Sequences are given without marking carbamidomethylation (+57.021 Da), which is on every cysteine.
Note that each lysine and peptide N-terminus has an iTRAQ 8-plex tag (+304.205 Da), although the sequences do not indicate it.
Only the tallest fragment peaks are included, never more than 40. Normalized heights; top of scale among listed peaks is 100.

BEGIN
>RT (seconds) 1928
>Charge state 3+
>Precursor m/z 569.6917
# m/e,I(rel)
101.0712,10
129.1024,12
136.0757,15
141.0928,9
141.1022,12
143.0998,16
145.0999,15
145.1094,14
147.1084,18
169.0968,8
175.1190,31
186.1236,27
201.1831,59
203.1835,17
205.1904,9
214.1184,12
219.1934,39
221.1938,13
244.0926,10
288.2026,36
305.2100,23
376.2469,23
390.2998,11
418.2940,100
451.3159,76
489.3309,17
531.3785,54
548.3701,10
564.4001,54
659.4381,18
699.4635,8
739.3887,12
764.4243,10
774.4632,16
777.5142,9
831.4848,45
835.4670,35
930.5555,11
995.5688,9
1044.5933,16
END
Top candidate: LIQDGVNVLK, secure
PTMs: only the fixed ones
Chemical formula: C63[13C]14H135N19[15N]2O21
Calculated mass: 1706.0552 Da
Error: -1.1 ppm
Bonds covered: 9 of 9
From protein: Porin type major outer membrane protein (MAE_06090, B0JPC0)
Taxon: Microcystis aeruginosa
Neutral mass: 1706.053 Da
Peak assignments:
451.3159  y_1
564.4001  y_2
777.5142  y_4
418.2940  b_1
531.3785  b_2
659.4381  b_3
774.4632  b_4
831.4848  b_5
930.5555  b_6
1044.5933  b_7
390.2998  a_1
186.1236  internal-VN-28
214.1184  internal-VN
244.0926  internal-QD
101.0712  imm. Q
305.2100  intact tag

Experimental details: Taxon: Microcystis aeruginosa. Sample conditions: strain: FACHB-905; material: cells; medium: BG-11 with varied phosphorus; time: 7 days; mixed conditions: phosphorus 5.4 mg/L (2 replicates), 0.054 mg/L (3 replicates), 0 mg/L (3 replicates); fraction: SCX fraction 5. Proteins were subjected to digestion with trypsin. The instrument was Q Exactive HF, and the fragmentation method was HCD.